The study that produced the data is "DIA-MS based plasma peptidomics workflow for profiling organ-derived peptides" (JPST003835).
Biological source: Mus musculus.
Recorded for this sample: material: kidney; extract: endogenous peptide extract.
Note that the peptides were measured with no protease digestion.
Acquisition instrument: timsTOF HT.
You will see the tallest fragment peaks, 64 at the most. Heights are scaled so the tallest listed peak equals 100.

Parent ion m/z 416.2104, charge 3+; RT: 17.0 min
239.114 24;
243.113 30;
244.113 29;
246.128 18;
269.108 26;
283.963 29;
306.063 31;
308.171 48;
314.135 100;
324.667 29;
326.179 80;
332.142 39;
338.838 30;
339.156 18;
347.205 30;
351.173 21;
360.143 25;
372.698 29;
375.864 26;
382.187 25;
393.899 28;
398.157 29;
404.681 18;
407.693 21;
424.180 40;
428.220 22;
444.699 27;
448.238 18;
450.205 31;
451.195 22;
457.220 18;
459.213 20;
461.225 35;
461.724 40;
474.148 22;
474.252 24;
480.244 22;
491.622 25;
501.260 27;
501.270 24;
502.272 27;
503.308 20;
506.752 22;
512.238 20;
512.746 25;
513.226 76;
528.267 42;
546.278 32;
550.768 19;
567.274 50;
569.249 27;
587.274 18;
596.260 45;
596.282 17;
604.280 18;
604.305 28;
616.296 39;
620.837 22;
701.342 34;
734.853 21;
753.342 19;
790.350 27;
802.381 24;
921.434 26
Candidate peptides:
- LGHHTPFMHLG (firm)
Error: +1.3 ppm
Explained intensity: 32%
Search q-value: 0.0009
Explained peaks:
b3: 308.171
y3: 326.179
int. GHH: 332.142
y6 2+: 351.173
int. MHL: 382.187
y4: 457.220
b8 2+: 461.225
b8 2+ isotope: 461.724
int. PFMH: 513.226
b5-H2O: 528.267
b5: 546.278
y10 2+: 567.274
y5: 604.280
y6: 701.342
y7: 802.381
b8: 921.434